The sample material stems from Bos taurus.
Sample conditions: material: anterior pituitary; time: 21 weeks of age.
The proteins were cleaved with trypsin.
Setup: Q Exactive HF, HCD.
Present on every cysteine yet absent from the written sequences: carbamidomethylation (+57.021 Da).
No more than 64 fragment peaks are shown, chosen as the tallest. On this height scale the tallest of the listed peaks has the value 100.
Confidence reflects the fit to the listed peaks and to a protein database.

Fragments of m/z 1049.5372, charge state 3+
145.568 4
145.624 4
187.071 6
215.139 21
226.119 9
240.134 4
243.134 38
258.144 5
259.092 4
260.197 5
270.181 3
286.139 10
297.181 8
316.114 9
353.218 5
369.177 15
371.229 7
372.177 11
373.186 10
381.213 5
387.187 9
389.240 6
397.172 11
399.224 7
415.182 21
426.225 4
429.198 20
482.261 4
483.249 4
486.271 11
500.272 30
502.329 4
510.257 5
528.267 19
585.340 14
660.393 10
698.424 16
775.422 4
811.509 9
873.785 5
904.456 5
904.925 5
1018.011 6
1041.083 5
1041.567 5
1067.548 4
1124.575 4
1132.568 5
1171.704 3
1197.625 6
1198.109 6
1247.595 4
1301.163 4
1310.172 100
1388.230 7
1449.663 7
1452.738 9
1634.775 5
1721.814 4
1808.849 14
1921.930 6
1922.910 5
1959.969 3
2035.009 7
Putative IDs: {"IEEGVPQFLVLISSGKSDDEVEDSAIELK": 0.99}
Chemical formula: C138H224N32O51
Theoretical neutral mass: 3145.5918 Da
Precursor error: -0.7 ppm
Intensity explained: 79%
Cleavages seen: 20 of 28
Protein: Collagen alpha-3(VI) chain (COL6A3, E1BB91)
Position in protein: 1331-1359
Organism: Bos taurus
Precursor neutral mass: 3145.590 Da
Order not fixed by the main ion series: I1-E2, P6-Q7, F8-L9, G15-K16, S17-D18, E20-V21, S24-A25, L28-K29
Assigned peaks:
187.071 int(EG)
215.139 a2
226.119 int(PQ)
243.134 b2
259.092 int(EE)
260.197 y2
286.139 int(EGV)
316.114 int(EEG)
371.229 y3-H2O
372.177 b3
373.186 int(PQF)
387.187 int(DSAI)
389.240 y3
415.182 int(EEGV)
429.198 b4
486.271 int(PQFL)
500.272 a5
502.329 y4
510.257 b5-H2O
528.267 b5
585.340 int(PQFLV)
660.393 y6
698.424 int(PQFLVL)
775.422 y7
904.456 y8
904.925 y17^2
1018.011 y19^2
1067.548 y20^2
1132.568 y10
1197.625 y22^2
1247.595 y11
1301.163 y24-H2O^2
1310.172 y24^2
1388.230 y26^2
1449.663 y13
1452.738 y27^2
1634.775 y15
1721.814 y16
1808.849 y17
1921.930 y18
2035.009 y19